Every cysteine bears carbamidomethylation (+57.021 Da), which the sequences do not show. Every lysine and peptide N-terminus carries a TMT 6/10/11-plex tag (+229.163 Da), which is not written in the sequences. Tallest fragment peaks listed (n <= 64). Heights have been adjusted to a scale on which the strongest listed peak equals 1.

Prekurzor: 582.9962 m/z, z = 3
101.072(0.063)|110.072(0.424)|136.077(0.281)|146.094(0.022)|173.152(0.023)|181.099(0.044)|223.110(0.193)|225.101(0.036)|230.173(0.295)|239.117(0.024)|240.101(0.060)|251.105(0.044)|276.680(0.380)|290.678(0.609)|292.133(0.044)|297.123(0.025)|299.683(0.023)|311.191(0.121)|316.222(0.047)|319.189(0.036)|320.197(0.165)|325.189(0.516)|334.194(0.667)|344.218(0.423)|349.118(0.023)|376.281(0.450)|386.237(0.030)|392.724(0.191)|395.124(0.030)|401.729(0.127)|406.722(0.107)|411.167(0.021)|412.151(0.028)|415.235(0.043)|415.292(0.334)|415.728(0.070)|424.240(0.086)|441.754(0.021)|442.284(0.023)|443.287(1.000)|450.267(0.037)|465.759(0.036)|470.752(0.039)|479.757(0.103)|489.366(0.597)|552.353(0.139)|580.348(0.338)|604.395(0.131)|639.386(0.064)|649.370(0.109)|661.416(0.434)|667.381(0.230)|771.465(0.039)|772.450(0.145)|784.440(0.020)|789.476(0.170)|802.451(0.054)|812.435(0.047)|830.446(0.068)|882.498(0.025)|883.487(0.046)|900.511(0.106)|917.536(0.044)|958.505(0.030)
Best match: NVHSYQQGDLK (prob. 0.99)
Mods: only the fixed ones | Monoisotopic mass: 1745.9466 Da | Intensity explained: 84% | Bond coverage: 10 of 10 | Precursor neutral mass: 1745.967 Da | Residues the ladder does not order: none
Interpreted peaks: {"imm Q": 101.072, "imm H": 110.072, "imm Y": 136.077, "internal-SY-CO": 223.110, "internal-HS": 225.101, "whole tag": 230.173, "internal-SY": 251.105, "b3++": 290.678, "internal-YQ": 292.133, "a1": 316.222, "b4-H2O++": 325.189, "b4++": 334.194, "b1": 344.218, "y1": 376.281, "y5-H2O++": 386.237, "b5-H2O++": 406.722, "a2": 415.292, "b5++": 415.728, "b2": 443.287, "y6-H2O++": 450.267, "b6-H2O++": 470.752, "b6++": 479.757, "y2": 489.366, "a3": 552.353, "b3": 580.348, "y3": 604.395, "a4": 639.386, "b4-H2O": 649.370, "y4": 661.416, "b4": 667.381, "y5-H2O": 771.465, "y5-NH3": 772.450, "y5": 789.476, "a5": 802.451, "b5-H2O": 812.435, "b5": 830.446, "y6-NH3": 900.511, "y6": 917.536, "b6": 958.505}

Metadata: The origin of the sample is Desulfitobacterium hafniense DCB-2. The sample: strain: DCB-2; material: cells; extract: OFF-Gel peptide fraction; fraction: 09. Cleaved with trypsin. Spectra were recorded on Orbitrap Fusion Lumos using HCD fragmentation.